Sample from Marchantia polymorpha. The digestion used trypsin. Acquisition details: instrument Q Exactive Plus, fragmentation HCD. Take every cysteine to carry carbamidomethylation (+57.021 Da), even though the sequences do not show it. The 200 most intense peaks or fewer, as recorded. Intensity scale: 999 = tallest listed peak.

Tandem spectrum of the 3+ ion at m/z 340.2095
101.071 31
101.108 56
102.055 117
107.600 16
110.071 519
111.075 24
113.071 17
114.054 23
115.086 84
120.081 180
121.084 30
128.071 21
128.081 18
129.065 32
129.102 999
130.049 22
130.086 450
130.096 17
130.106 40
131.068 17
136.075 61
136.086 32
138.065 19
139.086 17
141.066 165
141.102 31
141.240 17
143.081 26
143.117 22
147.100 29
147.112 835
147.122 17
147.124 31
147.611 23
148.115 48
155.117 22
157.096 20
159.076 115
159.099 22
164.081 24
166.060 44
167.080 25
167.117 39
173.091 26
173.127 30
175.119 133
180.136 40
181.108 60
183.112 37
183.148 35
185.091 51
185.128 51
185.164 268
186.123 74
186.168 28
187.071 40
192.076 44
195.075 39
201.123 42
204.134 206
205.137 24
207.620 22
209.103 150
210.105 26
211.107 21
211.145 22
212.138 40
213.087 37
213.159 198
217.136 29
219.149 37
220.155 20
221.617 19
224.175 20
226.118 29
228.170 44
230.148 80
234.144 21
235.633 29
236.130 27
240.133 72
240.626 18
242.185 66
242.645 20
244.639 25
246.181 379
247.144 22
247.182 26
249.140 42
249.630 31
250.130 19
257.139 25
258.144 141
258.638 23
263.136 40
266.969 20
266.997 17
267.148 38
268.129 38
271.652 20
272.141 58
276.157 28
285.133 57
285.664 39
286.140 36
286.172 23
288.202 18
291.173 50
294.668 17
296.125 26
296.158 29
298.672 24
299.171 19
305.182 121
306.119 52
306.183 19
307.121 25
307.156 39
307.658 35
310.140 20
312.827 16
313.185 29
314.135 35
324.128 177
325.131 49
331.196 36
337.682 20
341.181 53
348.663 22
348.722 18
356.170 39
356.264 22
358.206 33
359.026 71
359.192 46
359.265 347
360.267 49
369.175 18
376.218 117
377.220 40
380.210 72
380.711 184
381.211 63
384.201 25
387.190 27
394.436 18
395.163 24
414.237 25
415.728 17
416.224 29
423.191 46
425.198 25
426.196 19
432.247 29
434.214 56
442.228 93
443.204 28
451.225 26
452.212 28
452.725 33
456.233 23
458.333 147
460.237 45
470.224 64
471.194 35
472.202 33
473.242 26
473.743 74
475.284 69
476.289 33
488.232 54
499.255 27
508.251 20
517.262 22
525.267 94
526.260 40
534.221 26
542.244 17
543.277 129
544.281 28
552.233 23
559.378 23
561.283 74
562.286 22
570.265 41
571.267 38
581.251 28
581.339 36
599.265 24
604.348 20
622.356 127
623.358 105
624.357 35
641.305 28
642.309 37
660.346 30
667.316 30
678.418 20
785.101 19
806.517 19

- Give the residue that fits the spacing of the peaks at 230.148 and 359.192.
  For a gap of 129.044, the match is glutamate (E), with residue mass 129.043.

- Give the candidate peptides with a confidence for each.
  TKETTVLVK
How sure: near certain

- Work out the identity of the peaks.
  {"147.112": "y1", "246.181": "y2", "359.265": "y3", "180.136": "y3^2+", "458.333": "y4", "559.378": "y5", "230.148": "b2", "359.192": "b3", "460.237": "b4", "561.283": "b5", "660.346": "b6", "129.102": "y1-H2O", "130.086": "y1-NH3", "228.170": "y2-H2O", "212.138": "b2-H2O", "442.228": "b4-H2O", "221.617": "b4-H2O^2+", "543.277": "b5-H2O", "272.141": "b5-H2O^2+", "331.196": "a3", "432.247": "a4", "101.108": "imm(K)", "102.055": "imm(E)", "247.182": "y2 iso1", "360.267": "y3 iso1", "544.281": "b5-H2O iso1", "562.286": "b5 iso1"}

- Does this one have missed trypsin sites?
  1 altogether: after K2.

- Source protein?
  Strictosidine synthase conserved region domain-containing protein (AXG93_2772s1150, A0A176WIK1), residues 325 to 333 (shared; other genes: 1).

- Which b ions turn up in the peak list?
  b2, b3, b4, b5 and b6.

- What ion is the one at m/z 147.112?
  That's y1 at m/z 147.112, in other words the last residue (K), charge 1+.